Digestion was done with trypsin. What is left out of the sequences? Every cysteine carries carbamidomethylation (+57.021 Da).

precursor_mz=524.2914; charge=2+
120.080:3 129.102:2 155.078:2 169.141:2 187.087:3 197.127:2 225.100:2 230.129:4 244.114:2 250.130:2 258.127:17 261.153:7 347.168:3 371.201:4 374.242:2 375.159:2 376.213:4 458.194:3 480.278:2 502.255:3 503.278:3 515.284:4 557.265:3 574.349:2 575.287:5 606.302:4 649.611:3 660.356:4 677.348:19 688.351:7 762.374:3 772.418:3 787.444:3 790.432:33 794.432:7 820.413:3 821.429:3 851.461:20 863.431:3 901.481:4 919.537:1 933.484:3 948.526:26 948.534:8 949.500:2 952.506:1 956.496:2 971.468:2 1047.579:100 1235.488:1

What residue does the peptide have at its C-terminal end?
It is lysine (K).

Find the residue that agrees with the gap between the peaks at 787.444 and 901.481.
Peak-to-peak difference 114.037; matches asparagine (N), residue mass 114.043.

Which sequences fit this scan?
VPGGYTVINK, 90%

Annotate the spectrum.
129.10 y1-H2O, 197.13 b2, 261.15 y2, 374.24 y3, 515.28 prec-H2O(2+), 557.27 b6-H2O, 574.35 y5, 575.29 b6, 787.44 b8, 794.43 y7, 851.46 y8, 901.48 b9, 948.53 y9, 1047.58 prec